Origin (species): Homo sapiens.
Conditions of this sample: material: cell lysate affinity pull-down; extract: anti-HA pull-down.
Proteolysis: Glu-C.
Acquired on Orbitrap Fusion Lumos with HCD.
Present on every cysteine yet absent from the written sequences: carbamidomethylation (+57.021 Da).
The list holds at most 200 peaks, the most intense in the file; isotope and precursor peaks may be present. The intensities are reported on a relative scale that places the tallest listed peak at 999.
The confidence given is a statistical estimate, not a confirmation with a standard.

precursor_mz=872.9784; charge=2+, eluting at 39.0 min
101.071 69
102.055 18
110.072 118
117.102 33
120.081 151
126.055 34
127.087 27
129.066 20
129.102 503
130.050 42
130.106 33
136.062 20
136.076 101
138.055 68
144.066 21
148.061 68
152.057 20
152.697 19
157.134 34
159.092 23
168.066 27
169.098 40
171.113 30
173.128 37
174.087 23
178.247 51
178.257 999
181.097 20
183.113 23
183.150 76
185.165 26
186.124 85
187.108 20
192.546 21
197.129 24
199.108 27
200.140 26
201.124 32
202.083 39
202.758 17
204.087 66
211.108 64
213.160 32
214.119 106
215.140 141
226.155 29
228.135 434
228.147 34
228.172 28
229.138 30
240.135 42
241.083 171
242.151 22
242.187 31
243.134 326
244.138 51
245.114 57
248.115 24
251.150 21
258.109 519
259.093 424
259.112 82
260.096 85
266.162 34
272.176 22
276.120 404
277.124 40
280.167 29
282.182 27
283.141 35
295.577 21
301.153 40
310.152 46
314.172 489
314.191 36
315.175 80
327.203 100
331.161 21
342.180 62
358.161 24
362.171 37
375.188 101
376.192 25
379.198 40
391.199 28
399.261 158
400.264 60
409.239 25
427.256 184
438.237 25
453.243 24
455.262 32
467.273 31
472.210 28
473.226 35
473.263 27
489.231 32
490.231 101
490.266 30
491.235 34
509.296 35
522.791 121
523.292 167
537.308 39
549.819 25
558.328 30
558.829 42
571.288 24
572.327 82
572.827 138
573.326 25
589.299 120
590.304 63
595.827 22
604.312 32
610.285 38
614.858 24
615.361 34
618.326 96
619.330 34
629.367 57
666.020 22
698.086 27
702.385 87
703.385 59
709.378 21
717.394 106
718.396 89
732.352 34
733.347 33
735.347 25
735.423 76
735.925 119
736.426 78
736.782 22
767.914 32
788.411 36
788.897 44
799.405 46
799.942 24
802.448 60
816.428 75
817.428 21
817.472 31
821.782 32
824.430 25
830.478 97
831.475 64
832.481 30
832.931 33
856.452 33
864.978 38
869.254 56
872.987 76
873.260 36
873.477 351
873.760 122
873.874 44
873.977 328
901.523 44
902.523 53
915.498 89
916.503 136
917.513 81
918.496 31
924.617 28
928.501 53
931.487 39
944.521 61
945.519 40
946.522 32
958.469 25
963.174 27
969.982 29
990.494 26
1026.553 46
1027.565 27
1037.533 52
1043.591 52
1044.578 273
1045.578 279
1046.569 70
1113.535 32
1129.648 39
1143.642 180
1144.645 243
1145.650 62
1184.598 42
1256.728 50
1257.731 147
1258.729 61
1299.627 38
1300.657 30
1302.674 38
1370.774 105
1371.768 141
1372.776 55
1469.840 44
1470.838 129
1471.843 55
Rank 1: LEAIKPTYQVLNVQE (confident, 99%)
Modified residues: none; Chemical formula: C79H129N19O25; Calculated monoisotopic mass: 1743.9407 Da; Precursor error: +0.9 ppm; Intensity explained: 40%; Bond coverage: 9 of 14; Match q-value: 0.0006; Protein: Nostrin (NOSTRIN, Q8IVI9); Location: 95-109; Organism: Homo sapiens
Assignments: y1 (148.061); y2 (276.120); y3 (375.188); y4 (489.231); b2 (243.134); b3 (314.172); b4 (427.256); b9 (1044.578); b9(2+) (522.791); b10 (1143.642); b10(2+) (572.327); b11 (1256.728); b12 (1370.774); b13 (1469.840); b13(2+) (735.423); y1-18 (130.050); y2-18 (258.109); y2-17 (259.093); y3-17 (358.161); a2 (215.140); a4 (399.261); int(KPT) (327.203); int(NVQ) (342.180); int(PTY) (362.171); int(YQV) (391.199); int(QVLN) (455.262); int(PTYQ) (490.231); int(KPTY) (490.266); int(PTYQV) (589.299); int(PTYQVL) (702.385); imm(Q) (101.071); imm(E) (102.055); imm(Y) (136.076); b2 M+1 (244.138); y2-18 M+1 (259.112); y2-17 M+1 (260.096); y2 M+1 (277.124); b3 M+1 (315.175); y3 M+1 (376.192); a4 M+1 (400.264); int(PTYQ) M+1 (491.235); int(PTYQV) M+1 (590.304); int(PTYQVL) M+1 (703.385); b13(2+) M+1 (735.925); b13(2+) M+2 (736.426); b9 M+1 (1045.578); b10 M+1 (1144.645); b10 M+2 (1145.650); b12 M+1 (1371.768); b12 M+2 (1372.776)